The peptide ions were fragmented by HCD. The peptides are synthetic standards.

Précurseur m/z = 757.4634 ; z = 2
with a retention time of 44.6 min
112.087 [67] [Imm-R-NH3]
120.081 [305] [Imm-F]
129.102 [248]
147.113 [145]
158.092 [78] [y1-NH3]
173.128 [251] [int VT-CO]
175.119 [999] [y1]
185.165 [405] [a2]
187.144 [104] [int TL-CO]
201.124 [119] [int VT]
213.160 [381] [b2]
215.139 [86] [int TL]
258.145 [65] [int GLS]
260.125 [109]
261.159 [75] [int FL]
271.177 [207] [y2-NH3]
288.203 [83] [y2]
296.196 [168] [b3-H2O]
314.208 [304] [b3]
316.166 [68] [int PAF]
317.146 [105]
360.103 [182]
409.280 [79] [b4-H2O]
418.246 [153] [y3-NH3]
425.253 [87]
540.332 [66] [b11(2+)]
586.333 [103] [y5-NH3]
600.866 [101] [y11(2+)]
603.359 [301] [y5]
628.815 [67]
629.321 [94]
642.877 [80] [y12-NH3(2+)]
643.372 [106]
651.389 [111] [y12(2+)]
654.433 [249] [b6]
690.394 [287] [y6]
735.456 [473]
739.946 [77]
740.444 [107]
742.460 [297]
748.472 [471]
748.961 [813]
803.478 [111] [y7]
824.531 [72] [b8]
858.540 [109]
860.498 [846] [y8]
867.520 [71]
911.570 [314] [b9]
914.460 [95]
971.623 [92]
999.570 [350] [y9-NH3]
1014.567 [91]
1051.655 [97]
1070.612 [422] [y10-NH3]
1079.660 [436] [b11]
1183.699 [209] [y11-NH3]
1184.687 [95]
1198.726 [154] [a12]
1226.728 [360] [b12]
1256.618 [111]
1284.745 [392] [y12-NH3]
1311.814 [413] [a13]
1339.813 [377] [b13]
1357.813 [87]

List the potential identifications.
LVTLARGLSPAFLR (prob. 99%)